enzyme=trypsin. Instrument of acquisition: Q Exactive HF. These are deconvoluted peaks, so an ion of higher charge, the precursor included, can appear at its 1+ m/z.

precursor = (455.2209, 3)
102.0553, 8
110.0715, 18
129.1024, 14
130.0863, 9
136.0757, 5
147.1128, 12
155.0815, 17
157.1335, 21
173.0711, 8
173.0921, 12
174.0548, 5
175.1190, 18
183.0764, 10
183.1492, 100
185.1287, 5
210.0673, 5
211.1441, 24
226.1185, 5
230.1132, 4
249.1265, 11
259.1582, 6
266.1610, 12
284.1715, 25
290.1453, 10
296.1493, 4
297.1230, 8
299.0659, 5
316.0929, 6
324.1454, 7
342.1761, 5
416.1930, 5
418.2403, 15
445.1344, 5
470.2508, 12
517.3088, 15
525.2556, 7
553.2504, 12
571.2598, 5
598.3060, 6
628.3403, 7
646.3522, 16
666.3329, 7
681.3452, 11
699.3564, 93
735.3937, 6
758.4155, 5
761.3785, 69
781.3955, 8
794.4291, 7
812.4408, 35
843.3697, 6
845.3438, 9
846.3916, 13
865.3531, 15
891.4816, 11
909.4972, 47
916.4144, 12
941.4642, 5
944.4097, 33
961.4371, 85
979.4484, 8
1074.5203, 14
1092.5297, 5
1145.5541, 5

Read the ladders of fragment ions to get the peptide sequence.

Precursor m/z 455.2209, charge 3+, neutral mass 1362.641 Da.

Start at 19.018 (water plus a proton) and follow the y series from the C-terminus:
y1 175.1190: +156.1012 = R
y2 290.1453: +115.0263 = D
y3 418.2403: +128.0950 = K
y4 517.3088: +99.0685 = V
y5 646.3522: +129.0434 = E
y6 761.3785: +115.0263 = D
y 979.4484: +218.0699 = maybe A + M(+15.99), or M + S; order not shown
y 1092.5297: +113.0813 = L/I
Mass difference, last y ion to MH+: 271.12 = maybe D + R; order not shown

What the steps support is [271.12]L[218.0699]DEVKDR; they leave the rest open. Read L as L or I.

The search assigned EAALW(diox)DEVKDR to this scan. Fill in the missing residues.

Gap 271.12 -> EAA (271.117)
Gap 218.0699 -> W(diox) (218.069)
Total: 1362.642 Da calculated, 1362.641 Da from the precursor.

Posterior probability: 90%
Annotated peaks: 102.0553 a1; 173.0921 a2; 175.1190 y1; 183.0764 b2-H2O; 259.1582 y4^2; 290.1453 y2; 418.2403 y3; 517.3088 y4; 628.3403 y5-H2O; 646.3522 y5; 761.3785 y6; 961.4371 y7-H2O; 979.4484 y7; 1092.5297 y8; 1145.5541 y9-H2O